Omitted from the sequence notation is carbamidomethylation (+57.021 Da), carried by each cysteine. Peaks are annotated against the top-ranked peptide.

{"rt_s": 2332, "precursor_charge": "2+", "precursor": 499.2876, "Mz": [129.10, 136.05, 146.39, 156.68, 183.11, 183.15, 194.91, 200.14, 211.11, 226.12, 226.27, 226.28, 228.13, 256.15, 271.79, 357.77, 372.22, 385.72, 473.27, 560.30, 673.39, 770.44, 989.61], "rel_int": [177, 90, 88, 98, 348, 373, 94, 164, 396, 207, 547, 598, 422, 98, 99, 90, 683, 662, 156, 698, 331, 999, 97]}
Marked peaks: 770.44 (y7), 560.30 (y5), 372.22 (y3), 385.72 (y7++), 228.13 (b2), 211.11 (b2-NH3), 673.39 (y6), 226.12 (int PQ), 129.10 (y1-H2O), 200.14 (a2), 473.27 (y4)
Plausible peptides:
#1 LNPLSTPQK (prob. 99%)
Modified residues: none | Molecular formula: C44H76N12O14 | Error: +0.3 ppm

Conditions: The study's record names Synechocystis sp. PCC 6803 and Chlamydomonas reinhardtii. Recorded for this sample: extract: co-immunoprecipitation eluate, in-gel trypsin digest. Digestion: trypsin. Spectra were acquired by HCD fragmentation.